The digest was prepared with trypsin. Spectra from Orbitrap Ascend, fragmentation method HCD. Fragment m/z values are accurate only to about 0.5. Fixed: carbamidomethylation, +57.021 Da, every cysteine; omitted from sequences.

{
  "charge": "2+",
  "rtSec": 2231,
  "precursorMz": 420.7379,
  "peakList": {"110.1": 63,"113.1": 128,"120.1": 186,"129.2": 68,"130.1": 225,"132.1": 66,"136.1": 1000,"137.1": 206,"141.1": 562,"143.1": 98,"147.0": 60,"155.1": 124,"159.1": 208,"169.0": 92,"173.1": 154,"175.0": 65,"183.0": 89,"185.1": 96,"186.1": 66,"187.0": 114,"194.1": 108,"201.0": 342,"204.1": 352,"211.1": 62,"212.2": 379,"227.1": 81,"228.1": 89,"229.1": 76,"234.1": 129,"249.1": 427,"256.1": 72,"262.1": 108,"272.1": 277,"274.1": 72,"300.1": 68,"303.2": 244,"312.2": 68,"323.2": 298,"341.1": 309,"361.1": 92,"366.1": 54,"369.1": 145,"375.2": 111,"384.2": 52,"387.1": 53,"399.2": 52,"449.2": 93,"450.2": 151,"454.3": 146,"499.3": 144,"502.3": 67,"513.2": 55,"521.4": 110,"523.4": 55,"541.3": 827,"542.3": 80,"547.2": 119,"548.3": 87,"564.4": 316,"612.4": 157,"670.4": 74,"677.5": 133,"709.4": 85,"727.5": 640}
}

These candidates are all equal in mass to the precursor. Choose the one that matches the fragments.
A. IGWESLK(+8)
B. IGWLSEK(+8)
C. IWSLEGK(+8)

Option: C; peptide: IWSLEGK(+8). Count of matched b and y ions: 3 for A, 3 for B and 9 for C.

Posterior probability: 99%
Interpreted peaks: 155.1 (y1) | 212.2 (y2) | 341.1 (y3) | 454.3 (y4) | 541.3 (y5) | 727.5 (y6) | 300.1 (b2) | 387.1 (b3) | 194.1 (y2-H2O) | 323.2 (y3-H2O) | 523.4 (y5-H2O) | 369.1 (b3-H2O) | 272.1 (a2) | 159.1 (immonium W) | 542.3 (y5 isotope)